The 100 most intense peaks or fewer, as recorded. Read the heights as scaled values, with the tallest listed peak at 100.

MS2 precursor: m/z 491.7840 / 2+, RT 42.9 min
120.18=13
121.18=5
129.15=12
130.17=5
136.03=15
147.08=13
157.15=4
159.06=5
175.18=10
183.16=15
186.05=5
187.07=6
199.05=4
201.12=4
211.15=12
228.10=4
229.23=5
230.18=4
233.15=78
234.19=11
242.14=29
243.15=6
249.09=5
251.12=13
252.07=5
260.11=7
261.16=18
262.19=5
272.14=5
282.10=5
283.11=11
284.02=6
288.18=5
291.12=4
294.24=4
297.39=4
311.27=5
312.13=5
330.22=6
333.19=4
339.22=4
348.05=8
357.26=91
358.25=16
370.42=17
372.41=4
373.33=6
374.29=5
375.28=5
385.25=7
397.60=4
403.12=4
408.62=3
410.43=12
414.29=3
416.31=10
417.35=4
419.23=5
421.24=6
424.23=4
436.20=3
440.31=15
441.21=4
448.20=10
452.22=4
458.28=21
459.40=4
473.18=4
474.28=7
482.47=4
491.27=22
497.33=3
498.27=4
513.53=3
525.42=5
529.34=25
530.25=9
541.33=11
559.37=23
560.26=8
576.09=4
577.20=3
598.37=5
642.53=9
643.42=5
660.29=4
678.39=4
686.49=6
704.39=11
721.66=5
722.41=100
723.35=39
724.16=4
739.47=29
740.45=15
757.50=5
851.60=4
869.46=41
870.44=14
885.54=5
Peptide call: LFYTTPLK 99%
Modifications: none; Theoretical neutral mass: 981.5535 Da; Matched intensity: 50%; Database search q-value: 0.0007; Observed mass: 981.553 Da; Residues the ladder does not order: none
Explained peaks: 722.41 [y6] | 357.26 [y3] | 233.15 [a2] | 869.46 [y7] | 242.14 [y2-H2O] | 559.37 [y5] | 458.28 [y4] | 261.16 [b2] | 358.25 [y3 M+1] | 136.03 [immonium Y] | 440.31 [y4-H2O] | 870.44 [y7 M+1] | 120.18 [immonium F] | 147.08 [y1] | 129.15 [y1-H2O] | 704.39 [y6-H2O] | 541.33 [y5-H2O] | 560.26 [y5 M+1] | 260.11 [y2] | 459.40 [y4 M+1] | 339.22 [y3-H2O] | 424.23 [b3]

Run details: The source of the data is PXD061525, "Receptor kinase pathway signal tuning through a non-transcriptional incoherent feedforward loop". In terms of species, the sample is from Arabidopsis thaliana. Recorded for this sample: treatment: CLE45 peptide; material: roots; dose: 20 nM; time: 3 h treatment; extract: anti-GFP immunoprecipitate, gel lane 15-250 kDa. Digestion enzyme: trypsin. Measured on Orbitrap Fusion. Fragment tolerance: 0.5 m/z.